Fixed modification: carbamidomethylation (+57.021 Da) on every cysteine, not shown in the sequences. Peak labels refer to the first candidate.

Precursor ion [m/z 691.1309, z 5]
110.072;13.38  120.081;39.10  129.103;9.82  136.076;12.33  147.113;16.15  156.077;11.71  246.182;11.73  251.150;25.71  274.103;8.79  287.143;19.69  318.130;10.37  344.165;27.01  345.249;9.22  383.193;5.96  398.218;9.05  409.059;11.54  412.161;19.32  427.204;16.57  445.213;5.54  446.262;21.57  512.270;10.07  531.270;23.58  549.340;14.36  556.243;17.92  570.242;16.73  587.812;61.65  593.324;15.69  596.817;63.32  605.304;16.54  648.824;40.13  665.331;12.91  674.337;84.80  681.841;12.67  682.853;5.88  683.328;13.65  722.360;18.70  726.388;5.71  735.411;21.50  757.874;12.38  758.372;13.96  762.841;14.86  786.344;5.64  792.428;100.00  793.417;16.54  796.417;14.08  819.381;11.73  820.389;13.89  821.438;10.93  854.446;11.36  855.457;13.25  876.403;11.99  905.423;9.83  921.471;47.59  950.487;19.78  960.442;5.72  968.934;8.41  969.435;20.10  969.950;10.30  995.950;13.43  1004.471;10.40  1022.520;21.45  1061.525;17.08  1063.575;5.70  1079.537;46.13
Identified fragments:
  156.077 y1
  570.242 y4
  683.328 y5
  796.417 y6
  512.270 y8(2+)
  605.304 y10(2+)
  648.824 y11(2+)
  722.360 y12(2+)
  757.874 y13(2+)
  251.150 b2
  398.218 b3
  786.344 b7
  762.841 b14(2+)
  819.381 b15(2+)
  876.403 b16(2+)
  968.934 b18(2+)
  1004.471 b19(2+)
  960.442 b18-NH3(2+)
  995.950 b19-NH3(2+)
  274.103 int(GSE)
  110.072 immonium H
  120.081 immonium F
  136.076 immonium Y
  758.372 y13(2+) M+1
  969.435 b18(2+) M+1
Best candidate: LHFGSEDSQGSEHLLNGQAFSGEVQLIHYNH at M+1
P(correct): 0.90
Formula: C151H220N44O50 | Matched intensity: 30% | Bonds covered: 15 of 30 | Order not shown by the fragments: L1-H2, G4-D7, S8-L14, G17-Q18, G22-E23, V24-Q25, H28-N30

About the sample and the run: This sample is of Homo sapiens origin. Fragmentation mode: HCD.